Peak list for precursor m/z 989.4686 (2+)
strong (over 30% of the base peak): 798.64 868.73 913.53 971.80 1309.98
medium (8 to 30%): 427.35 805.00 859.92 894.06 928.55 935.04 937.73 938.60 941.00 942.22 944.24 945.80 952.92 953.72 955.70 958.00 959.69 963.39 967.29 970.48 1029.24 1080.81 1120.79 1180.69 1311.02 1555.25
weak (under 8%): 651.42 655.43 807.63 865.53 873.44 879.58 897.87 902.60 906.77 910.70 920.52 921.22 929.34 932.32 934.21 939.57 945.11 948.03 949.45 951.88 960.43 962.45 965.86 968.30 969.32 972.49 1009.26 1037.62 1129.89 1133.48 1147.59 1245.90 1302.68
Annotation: 651.42: b6-18, 655.43: y13^2, 798.64: y8, 868.73: y17^2, 913.53: y9, 938.60: a9, 1037.62: a10, 1180.69: b11, 1309.98: y13, 1311.02: y13 M+1
Best hit: EIPEAEPEAVDPPAAGEEK - uncertain

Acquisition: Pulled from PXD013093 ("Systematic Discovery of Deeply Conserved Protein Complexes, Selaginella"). The sample was obtained from Selaginella moellendorffii. Experimental condition: run type: fraction series; material: green tissue; extract: native protein extract, size exclusion chromatography; fraction: SEC fraction 03. Proteins were proteolysed with trypsin. Measured on Orbitrap Fusion Lumos. MS2 resolution: low (0.5 m/z tolerance).